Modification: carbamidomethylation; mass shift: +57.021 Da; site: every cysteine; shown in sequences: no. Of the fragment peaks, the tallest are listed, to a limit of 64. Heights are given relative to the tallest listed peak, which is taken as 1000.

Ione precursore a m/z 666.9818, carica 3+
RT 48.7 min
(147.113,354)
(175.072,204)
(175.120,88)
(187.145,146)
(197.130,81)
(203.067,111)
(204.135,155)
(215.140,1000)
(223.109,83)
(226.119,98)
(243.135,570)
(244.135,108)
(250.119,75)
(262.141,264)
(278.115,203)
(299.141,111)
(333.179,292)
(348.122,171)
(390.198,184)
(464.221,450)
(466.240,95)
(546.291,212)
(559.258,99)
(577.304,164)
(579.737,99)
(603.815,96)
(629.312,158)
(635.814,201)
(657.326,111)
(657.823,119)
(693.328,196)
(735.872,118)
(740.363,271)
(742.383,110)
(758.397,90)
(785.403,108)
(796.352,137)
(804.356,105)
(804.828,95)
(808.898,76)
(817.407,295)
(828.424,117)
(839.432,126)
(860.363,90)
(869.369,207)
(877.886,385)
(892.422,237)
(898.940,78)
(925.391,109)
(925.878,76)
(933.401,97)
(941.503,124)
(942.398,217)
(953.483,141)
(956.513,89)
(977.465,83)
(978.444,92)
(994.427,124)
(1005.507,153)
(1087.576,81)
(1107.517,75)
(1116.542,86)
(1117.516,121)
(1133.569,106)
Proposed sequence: DSYYSIHQIAQM[Oxidation]GVGEGK
Conf.: very strong, 99%
Modified residues: oxidation on M12
Monoisotopic mass: 1997.9153 Da
Explained intensity: 38%
Source protein: Cysteine protease ATG4B (ATG4B, Q9Y4P1)
Precursor neutral mass: 1997.924 Da
Order not shown by the fragments: D1-S2, S5-I6, A10-Q11, G13-V14
Fragment ions:
ion	m/z
y1	147.113
a2	175.072
b2	203.067
y2	204.135
y3	333.179
b3-H2O	348.122
y4	390.198
int SIHQ	466.240
y6	546.291
y12-CH4SO 2+	603.815
y12 2+	635.814
y7	693.328
y14 2+	735.872
y15-CH4SO 2+	785.403
y8-NH3	804.356
y15-NH3 2+	808.898
y15 2+	817.407
y9-CH4SO	828.424
y9	892.422
y16 2+	898.940
y10-CH4SO	941.503
b8	994.427
y10	1005.507
b9	1107.517
y11-NH3	1116.542
y11	1133.569

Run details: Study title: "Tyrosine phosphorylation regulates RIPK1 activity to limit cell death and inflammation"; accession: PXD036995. Sample source (organism): Homo sapiens. Experimental condition: strain: HEK293T; material: cells; genotype: overexpression of Flag-tagged human RIPK1; treatment: anti-Flag pull-down of Flag-RIPK1; extract: anti-Flag immunoprecipitate, in-gel tryptic digest. Protease for the digest: trypsin. Spectra were acquired by HCD fragmentation; the instrument was Orbitrap Fusion.